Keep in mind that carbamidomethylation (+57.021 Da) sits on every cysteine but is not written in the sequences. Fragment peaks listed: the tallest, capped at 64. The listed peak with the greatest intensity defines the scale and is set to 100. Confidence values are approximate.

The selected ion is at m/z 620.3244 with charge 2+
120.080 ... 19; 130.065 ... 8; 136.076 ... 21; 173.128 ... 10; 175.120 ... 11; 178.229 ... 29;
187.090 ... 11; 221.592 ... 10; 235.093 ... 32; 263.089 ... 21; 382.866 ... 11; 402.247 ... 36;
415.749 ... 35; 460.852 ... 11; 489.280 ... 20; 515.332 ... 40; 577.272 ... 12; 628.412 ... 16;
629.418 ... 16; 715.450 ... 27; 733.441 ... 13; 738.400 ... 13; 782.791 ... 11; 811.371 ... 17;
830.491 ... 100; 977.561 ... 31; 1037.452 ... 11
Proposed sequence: MMFPIFLGQR 90%
Modified residues: none
Error: +3.1 ppm
Matched intensity: 48%
Backbone bonds with an ion: 4 of 9
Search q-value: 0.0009
Stretches of unproven order: I5-Q9
Matched peaks: y7 (830.491); y7++ (415.749); a2 (235.093); y8 (977.561); b2 (263.089); y8++ (489.280); imm. F (120.080); y6 (733.441); y1 (175.120)

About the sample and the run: Digestion: trypsin. Tandem mass spectra were obtained on Orbitrap Fusion Lumos by means of HCD fragmentation.